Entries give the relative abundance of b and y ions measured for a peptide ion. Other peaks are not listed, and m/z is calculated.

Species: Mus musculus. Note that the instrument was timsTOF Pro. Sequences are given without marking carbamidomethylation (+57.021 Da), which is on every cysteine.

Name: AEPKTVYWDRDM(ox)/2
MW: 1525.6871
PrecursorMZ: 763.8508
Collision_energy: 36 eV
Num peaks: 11
298.140 23 b3
437.181 100 y3
527.282 54 b5
552.208 53 y4
626.351 55 b6
738.288 62 y5
789.414 47 b7
901.351 62 y6
975.493 38 b8
1000.419 31 y7
1101.467 66 y8

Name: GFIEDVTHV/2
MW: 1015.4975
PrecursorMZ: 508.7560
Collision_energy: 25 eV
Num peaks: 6
318.181 9 b3
356.193 65 y3
455.261 46 y4
570.288 21 y5
699.331 100 y6
812.415 56 y7

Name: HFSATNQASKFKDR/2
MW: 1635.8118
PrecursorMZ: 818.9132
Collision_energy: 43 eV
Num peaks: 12
372.167 61 b3
418.241 33 y3
443.204 69 b4
544.251 80 b5
658.294 40 b6
693.404 44 y5
780.436 44 y6
786.353 86 b7
851.473 14 y7
857.390 74 b8
979.532 73 y8
1072.517 100 b10

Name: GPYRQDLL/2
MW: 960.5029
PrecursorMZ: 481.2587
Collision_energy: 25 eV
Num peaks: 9
318.145 13 b3
474.246 26 b4
488.271 14 y4
602.305 15 b5
644.373 26 y5
717.331 100 b6
807.436 64 y6
830.416 63 b7
904.489 6 y7

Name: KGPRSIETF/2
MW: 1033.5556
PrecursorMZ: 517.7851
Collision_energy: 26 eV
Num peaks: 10
396.177 13 y3
439.278 36 b4
509.261 57 y4
526.310 35 b5
639.394 34 b6
752.394 52 y6
768.436 100 b7
849.446 26 y7
869.484 81 b8
906.468 77 y8

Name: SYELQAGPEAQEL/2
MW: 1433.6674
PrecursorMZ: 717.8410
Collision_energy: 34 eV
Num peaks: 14
380.145 62 b3
389.203 49 y3
460.240 66 y4
493.229 72 b4
621.288 31 b5
686.336 39 y6
692.325 52 b6
743.357 100 y7
749.346 23 b7
814.394 62 y8
942.453 84 y9
975.442 34 b9
1046.479 38 b10
1055.537 45 y10

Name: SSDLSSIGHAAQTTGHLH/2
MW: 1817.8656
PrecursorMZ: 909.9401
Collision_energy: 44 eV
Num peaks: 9
403.182 53 b4
406.220 53 y3
564.289 42 y5
577.246 11 b6
665.337 100 y6
690.330 48 b7
864.432 50 y8
884.411 77 b9
935.469 51 y9

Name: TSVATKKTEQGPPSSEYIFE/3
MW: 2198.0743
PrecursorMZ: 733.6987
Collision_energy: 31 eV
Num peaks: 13
295.129 100 y2
566.304 25 b11²⁺
571.276 19 y4
663.357 22 b13²⁺
706.873 21 b14²⁺
716.430 22 b7
814.910 52 b16²⁺
896.442 28 b17²⁺
920.952 27 y16²⁺
946.520 11 b9
952.984 39 b18²⁺
1026.518 36 b19²⁺
1049.521 17 y19²⁺

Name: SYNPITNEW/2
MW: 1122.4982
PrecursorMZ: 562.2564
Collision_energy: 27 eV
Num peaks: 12
334.140 33 y2
365.146 42 b3
448.183 100 y3
462.198 57 b4
549.230 51 y4
575.282 64 b5
662.314 40 y5
676.330 75 b6
759.367 69 y6
790.373 46 b7
873.410 17 y7
919.416 75 b8